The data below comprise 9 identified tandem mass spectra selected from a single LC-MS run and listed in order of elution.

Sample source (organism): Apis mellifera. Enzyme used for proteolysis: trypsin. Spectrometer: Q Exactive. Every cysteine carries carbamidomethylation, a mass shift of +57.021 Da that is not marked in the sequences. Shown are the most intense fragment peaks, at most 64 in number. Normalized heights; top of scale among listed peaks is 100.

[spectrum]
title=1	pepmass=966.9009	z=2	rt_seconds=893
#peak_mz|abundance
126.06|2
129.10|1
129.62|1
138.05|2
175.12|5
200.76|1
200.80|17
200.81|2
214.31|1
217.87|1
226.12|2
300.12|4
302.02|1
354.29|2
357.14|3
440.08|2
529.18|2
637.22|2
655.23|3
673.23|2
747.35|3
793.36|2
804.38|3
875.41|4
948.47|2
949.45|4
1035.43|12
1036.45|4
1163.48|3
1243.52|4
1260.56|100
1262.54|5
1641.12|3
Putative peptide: GSGDGPSDPGACAGCGNQLR (0.90)
Modifications: only the fixed ones; Cleavages seen: 5 of 19; Precursor neutral mass: 1931.787 Da
What each peak is: 175.12 [y1] | 747.35 [y6] | 804.38 [y7] | 875.41 [y8] | 1260.56 [y12] | 1243.52 [y12-17] | 655.23 [b8-18] | 226.12 [internal PGA] | 300.12 [internal PSD] | 357.14 [internal DGPS]

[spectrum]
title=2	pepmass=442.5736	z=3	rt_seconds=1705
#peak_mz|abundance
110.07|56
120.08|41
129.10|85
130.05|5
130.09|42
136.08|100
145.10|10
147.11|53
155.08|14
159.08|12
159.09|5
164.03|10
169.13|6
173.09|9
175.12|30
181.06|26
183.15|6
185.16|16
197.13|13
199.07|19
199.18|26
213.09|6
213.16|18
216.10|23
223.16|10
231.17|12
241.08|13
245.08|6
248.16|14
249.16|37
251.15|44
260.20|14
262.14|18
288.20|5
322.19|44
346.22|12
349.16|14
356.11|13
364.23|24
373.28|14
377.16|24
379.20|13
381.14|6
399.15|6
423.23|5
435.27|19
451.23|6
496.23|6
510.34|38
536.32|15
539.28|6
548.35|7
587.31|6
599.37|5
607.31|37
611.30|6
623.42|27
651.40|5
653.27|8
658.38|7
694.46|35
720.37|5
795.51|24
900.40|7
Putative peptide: SQEDATAIHLIK (0.99)
Modifications: none; Cleavages seen: 8 of 11; Precursor neutral mass: 1324.699 Da
What each peak is: 147.11 [y1] | 260.20 [y2] | 373.28 [y3] | 510.34 [y4] | 623.42 [y5] | 694.46 [y6] | 795.51 [y7] | 216.10 [b2] | 129.10 [y1-18] | 130.09 [y1-17] | 199.07 [b2-17] | 322.19 [internal AIH] | 364.23 [internal IHL] | 423.23 [internal TAIH] | 435.27 [internal AIHL] | 110.07 [imm H]

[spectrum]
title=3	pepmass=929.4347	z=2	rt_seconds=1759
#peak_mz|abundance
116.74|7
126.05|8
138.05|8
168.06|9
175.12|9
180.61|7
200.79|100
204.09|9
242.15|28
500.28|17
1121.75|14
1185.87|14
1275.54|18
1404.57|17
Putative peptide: IQVLEDQACEGDVPER (0.90)
Modifications: only the fixed ones; Cleavages seen: 5 of 15; Precursor neutral mass: 1856.855 Da
What each peak is: 175.12 [y1] | 500.28 [y4] | 1275.54 [y11] | 1404.57 [y12] | 242.15 [b2]

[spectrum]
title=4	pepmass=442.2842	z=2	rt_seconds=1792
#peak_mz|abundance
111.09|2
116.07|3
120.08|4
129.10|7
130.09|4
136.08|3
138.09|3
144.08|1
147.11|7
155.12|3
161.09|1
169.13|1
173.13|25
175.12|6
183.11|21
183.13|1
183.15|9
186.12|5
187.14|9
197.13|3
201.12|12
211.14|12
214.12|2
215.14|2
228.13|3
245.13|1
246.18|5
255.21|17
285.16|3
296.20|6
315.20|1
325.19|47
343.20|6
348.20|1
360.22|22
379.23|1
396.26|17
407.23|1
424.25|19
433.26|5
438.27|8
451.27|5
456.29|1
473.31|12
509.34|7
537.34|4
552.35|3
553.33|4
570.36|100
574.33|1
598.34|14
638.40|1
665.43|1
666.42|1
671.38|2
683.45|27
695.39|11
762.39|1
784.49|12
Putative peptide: VTLPLNVK (0.99)
Modifications: none; Cleavages seen: 7 of 7; Precursor neutral mass: 882.554 Da
What each peak is: 147.11 [y1] | 246.18 [y2] | 360.22 [y3] | 473.31 [y4] | 570.36 [y5] | 683.45 [y6] | 784.49 [y7] | 201.12 [b2] | 129.10 [y1-18] | 130.09 [y1-17] | 343.20 [y3-17] | 553.33 [y5-17] | 666.42 [y6-17] | 183.11 [b2-18] | 296.20 [b3-18] | 173.13 [a2] | 183.15 [internal LP-28] | 186.12 [internal NV-28] | 187.14 [internal TL-28] | 197.13 [internal TL-18] | 211.14 [internal LP] | 214.12 [internal NV] | 215.14 [internal TL] | 228.13 [internal LN] | 325.19 [internal PLN] | 424.25 [internal PLNV] | 438.27 [internal LPLN]

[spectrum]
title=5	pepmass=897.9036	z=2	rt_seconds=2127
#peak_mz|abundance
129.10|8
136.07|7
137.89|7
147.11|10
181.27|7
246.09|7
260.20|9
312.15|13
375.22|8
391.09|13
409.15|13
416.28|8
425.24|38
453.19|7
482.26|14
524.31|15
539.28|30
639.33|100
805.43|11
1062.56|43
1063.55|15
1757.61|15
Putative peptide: CDDENVSAVTSEEVLK (0.90)
Modifications: only the fixed ones; Cleavages seen: 5 of 15; Precursor neutral mass: 1793.793 Da
What each peak is: 147.11 [y1] | 260.20 [y2] | 805.43 [y7] | 1062.56 [y10] | 391.09 [b3] | 129.10 [y1-18]

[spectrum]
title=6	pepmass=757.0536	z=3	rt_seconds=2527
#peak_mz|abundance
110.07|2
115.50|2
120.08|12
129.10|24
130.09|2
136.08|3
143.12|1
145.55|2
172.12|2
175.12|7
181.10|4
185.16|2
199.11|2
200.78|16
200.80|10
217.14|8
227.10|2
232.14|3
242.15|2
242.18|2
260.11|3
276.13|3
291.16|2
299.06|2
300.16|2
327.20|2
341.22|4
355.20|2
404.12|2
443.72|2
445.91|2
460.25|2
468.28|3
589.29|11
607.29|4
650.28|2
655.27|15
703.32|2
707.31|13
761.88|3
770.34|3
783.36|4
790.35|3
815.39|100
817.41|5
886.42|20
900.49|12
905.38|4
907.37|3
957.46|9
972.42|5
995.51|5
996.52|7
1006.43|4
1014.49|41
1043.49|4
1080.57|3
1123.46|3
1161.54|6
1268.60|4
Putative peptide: VLKPPGGGSSDIFGAAPEETSPR (0.90)
Modifications: none; Cleavages seen: 9 of 22; Precursor neutral mass: 2268.139 Da
What each peak is: 175.12 [y1] | 460.25 [y4] | 589.29 [y5] | 815.39 [y7] | 886.42 [y8] | 443.72 [y8^2+] | 957.46 [y9] | 1014.49 [y10] | 1161.54 [y11] | 995.51 [b11] | 185.16 [a2] | 227.10 [internal PE] | 242.18 [internal LK] | 276.13 [internal FGA] | 120.08 [imm F]

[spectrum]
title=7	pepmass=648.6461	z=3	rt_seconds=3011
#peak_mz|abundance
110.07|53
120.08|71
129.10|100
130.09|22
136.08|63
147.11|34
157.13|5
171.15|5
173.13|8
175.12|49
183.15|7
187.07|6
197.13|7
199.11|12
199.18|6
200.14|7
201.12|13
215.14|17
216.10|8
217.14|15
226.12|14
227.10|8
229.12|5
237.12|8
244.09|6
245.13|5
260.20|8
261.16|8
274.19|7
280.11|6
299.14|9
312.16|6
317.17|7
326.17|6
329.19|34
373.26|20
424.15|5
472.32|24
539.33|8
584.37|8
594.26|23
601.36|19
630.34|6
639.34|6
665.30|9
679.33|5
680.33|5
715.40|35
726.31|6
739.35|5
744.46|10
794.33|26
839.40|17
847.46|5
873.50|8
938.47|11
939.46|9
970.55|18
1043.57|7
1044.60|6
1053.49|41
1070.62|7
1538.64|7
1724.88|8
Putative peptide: KFNAYDDGGNFNEVVVR (0.90)
Modifications: none; Cleavages seen: 7 of 16; Precursor neutral mass: 1942.916 Da
What each peak is: 175.12 [y1] | 274.19 [y2] | 373.26 [y3] | 472.32 [y4] | 601.36 [y5] | 715.40 [y6] | 739.35 [b6] | 120.08 [imm F] | 136.08 [imm Y]

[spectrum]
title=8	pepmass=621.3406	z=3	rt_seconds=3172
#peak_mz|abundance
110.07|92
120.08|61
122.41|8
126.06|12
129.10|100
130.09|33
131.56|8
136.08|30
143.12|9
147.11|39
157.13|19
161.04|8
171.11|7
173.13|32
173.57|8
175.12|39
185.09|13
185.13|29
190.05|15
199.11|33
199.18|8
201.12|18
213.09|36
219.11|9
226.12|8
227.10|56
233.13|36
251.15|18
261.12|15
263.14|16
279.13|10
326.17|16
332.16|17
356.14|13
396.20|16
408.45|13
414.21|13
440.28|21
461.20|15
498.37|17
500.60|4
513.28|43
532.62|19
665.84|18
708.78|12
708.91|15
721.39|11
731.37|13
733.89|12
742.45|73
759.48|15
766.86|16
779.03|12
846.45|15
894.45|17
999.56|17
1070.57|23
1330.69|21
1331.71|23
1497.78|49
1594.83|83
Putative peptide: IAFSIPYAEQPEIQKK (0.90)
Modifications: none; Cleavages seen: 6 of 15; Precursor neutral mass: 1861.000 Da
What each peak is: 147.11 [y1] | 742.45 [y6] | 999.56 [y8] | 1070.57 [y9] | 1330.69 [y11] | 665.84 [y11^2+] | 185.13 [b2] | 129.10 [y1-18] | 130.09 [y1-17] | 157.13 [a2] | 332.16 [internal PYA] | 461.20 [internal PYAE] | 120.08 [imm F] | 136.08 [imm Y]

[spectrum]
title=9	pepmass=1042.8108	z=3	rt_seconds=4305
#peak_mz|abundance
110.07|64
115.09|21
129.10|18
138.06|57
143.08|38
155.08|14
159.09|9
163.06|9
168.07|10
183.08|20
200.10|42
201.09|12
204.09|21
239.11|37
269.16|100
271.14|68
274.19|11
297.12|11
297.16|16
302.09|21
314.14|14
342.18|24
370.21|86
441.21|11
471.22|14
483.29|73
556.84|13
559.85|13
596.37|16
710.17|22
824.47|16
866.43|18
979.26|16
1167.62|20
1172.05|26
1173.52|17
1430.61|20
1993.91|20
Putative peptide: AAQAEANQVEETDDEKDDIDDDIIITHL (0.90)
Modifications: none; Cleavages seen: 10 of 27; Precursor neutral mass: 3125.411 Da
What each peak is: 269.16 [y2] | 370.21 [y3] | 483.29 [y4] | 596.37 [y5] | 1167.62 [y10] | 1172.05 [y20^2+] | 143.08 [b2] | 271.14 [b3] | 342.18 [b4] | 471.22 [b5] | 115.09 [a2] | 183.08 [internal AE-18] | 200.10 [internal AQ] | 201.09 [internal AE] | 239.11 [internal TH] | 110.07 [imm H]